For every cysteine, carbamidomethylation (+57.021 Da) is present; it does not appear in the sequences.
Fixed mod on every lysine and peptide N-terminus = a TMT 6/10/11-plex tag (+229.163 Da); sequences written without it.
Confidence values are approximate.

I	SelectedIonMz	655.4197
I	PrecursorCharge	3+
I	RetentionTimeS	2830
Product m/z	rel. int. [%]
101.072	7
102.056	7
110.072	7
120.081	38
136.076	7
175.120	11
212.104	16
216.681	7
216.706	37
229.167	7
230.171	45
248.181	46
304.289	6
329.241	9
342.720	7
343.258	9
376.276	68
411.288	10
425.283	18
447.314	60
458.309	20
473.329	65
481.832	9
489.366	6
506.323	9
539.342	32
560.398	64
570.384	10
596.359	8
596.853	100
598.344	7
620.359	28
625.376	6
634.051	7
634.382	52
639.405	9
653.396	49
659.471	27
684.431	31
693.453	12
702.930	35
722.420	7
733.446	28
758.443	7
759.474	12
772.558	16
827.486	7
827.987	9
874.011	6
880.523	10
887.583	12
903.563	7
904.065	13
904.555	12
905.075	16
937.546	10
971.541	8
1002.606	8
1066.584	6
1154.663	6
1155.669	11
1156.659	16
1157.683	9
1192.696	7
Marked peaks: 376.276 is y1 +K; 447.314 is y2 +A; 560.398 is y3 +I; 659.471 is y4 +V; 772.558 is y5 +L; 887.583 is y6 +D; 1002.606 is y7 +D; 425.283 is b3²⁺ +KYV; 481.832 is b4²⁺ +L; 539.342 is b5²⁺ +D; 1192.696 is b6 +D; 596.853 is b6²⁺; 653.396 is b7²⁺ +L; 702.930 is b8²⁺ +V; 759.474 is b9²⁺ +I; 136.076 is immonium Y; 230.171 is tag ion
Potential peptides:
#1 KYVLDDLVIAK 99%
Chemical formula: C84[13C]12H161N16[15N]3O23
Calculated monoisotopic mass: 1963.2326 Da
Precursor mass error: +2.4 ppm
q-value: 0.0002
Measured neutral mass: 1963.237 Da
Stretches of unproven order: K1-V3
Probably co-isolated: YLNIFGESQPNPK [z=3] - 473.329 is y2; 620.359 is b3; 684.431 is y4; 733.446 is b4; 1066.584 is b7

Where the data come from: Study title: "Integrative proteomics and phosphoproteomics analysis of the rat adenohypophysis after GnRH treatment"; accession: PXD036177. Organism of origin: Rattus norvegicus. Recorded for this sample: material: adenohypophysis; multiplexed conditions: negative control and GnRH (gonadorelin) treated. The protease here was trypsin. Mass spectrometer Q Exactive HF, fragmentation HCD.